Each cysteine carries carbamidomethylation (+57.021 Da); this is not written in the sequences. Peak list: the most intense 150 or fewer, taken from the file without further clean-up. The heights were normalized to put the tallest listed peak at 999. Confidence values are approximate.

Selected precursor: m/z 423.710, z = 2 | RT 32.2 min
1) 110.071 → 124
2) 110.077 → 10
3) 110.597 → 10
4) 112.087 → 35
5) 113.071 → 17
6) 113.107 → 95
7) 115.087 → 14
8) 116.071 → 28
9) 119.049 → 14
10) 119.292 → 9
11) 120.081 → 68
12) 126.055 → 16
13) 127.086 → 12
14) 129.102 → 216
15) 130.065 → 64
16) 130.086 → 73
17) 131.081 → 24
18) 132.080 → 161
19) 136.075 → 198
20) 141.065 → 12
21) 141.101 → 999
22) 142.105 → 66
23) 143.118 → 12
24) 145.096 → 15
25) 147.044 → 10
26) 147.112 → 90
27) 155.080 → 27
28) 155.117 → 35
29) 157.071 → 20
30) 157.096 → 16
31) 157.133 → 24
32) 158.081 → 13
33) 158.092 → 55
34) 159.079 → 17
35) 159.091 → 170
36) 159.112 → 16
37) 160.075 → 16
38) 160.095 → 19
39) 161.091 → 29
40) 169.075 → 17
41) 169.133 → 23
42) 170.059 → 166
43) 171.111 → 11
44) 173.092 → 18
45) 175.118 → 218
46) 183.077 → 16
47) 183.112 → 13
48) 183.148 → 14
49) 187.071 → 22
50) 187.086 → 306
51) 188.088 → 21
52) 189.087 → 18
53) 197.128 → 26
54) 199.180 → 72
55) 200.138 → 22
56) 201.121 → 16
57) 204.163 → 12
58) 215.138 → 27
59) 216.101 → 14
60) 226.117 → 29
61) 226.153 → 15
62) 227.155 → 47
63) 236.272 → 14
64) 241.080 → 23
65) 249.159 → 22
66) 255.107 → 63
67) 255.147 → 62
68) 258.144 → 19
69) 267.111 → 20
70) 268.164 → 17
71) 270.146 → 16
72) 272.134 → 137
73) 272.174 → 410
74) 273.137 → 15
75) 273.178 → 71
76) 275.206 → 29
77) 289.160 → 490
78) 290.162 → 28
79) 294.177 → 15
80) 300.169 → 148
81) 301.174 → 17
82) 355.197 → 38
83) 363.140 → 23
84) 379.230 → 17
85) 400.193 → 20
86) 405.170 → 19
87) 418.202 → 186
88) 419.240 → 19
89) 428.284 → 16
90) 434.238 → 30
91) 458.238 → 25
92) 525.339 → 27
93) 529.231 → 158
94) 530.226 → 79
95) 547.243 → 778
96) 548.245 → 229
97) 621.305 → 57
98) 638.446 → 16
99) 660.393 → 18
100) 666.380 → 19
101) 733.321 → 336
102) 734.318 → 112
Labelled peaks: imm(R-NH3) at 112.087 | y1-NH3 at 158.092 | imm(W) at 159.091 | imm(W) isotope at 160.095 | y1 at 175.118 | y2-NH3 at 272.134 | a2 at 272.174 | y2-NH3 isotope at 273.137 | a2 isotope at 273.178 | y2 at 289.160 | y2 isotope at 290.162 | b2 at 300.169 | b2 isotope at 301.174 | y3-H2O at 400.193 | y3 at 418.202 | y4-H2O at 529.231 | y4 at 547.243 | y4 isotope at 548.245 | y5 at 733.321 | y5 isotope at 734.318
Top candidate: LWEENR (confidence 90%)
Modifications: none
Organism: Homo sapiens
Order not shown by the fragments: none

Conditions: The biological source of the sample is Homo sapiens. Protease: trypsin. Acquired with HCD fragmentation.